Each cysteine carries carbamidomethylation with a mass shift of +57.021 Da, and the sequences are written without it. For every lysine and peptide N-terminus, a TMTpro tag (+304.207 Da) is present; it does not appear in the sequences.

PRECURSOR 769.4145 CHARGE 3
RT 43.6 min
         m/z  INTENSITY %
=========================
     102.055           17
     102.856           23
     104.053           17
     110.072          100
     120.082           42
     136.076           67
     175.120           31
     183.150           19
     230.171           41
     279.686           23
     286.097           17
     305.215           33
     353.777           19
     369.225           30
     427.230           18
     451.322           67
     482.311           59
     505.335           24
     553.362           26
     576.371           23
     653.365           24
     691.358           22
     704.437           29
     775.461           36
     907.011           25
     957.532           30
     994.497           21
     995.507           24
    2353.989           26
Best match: LSAQAALSHEYFSDLPPR
Certainty: 0.90
Calculated monoisotopic mass: 2305.2027 Da
Share of listed intensity explained: 57%
Backbone bonds with an ion: 8 of 17
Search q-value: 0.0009
Order not shown by the fragments: L1-S2, A6-E10, Y11-D14
Marked peaks:
y1 175.12
y3 369.23
y4 482.31
y8 994.50
b2 505.34
b3 576.37
b4 704.44
b5 775.46
Imm-E 102.06
Imm-H 110.07
Imm-F 120.08
Imm-Y 136.08
cleaved tag 305.22
y8+i 995.51

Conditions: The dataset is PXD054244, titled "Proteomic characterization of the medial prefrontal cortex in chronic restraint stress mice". The sample is from Mus musculus. Sample details: material: medial prefrontal cortex. Digest: trypsin. Instrument | Orbitrap Fusion Lumos.